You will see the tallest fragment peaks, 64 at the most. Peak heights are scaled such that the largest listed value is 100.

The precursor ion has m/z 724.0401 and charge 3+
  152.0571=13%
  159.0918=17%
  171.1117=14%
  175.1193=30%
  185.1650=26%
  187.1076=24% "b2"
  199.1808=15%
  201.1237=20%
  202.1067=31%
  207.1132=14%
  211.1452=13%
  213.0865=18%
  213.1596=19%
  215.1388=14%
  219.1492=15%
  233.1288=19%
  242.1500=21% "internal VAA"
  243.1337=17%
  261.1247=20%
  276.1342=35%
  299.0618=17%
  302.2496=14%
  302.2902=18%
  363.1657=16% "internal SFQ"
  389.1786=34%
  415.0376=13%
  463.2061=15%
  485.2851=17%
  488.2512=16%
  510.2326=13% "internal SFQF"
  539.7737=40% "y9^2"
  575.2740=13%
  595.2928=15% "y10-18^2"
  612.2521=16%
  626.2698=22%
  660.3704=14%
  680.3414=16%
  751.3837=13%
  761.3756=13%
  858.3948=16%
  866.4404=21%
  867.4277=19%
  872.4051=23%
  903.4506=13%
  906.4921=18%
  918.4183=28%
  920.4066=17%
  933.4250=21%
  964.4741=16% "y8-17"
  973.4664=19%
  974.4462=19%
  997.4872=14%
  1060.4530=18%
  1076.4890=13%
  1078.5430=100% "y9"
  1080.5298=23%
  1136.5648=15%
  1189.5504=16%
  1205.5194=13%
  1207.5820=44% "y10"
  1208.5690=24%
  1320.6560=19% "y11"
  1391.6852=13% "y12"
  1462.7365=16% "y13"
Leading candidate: VSFQFVAAIEPDEDFSLKK (prob. 90%)
Monoisotopic mass: 2169.0994 Da; Mass error: -0.4 ppm; Bond coverage: 6 of 18; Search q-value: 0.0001; Protein: Uncharacterized protein (Esi_0061_0001, D8LQV9)

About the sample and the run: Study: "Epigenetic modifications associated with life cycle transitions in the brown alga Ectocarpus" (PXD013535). The analysed material came from Ectocarpus siliculosus. Recorded for this sample: strain: Ec32; material: histones from isolated nuclei; extract: acid-extracted histones, SDS-PAGE gel band, protease digest. The protease here was trypsin. Instrument = Q Exactive HF-X; fragmentation = HCD.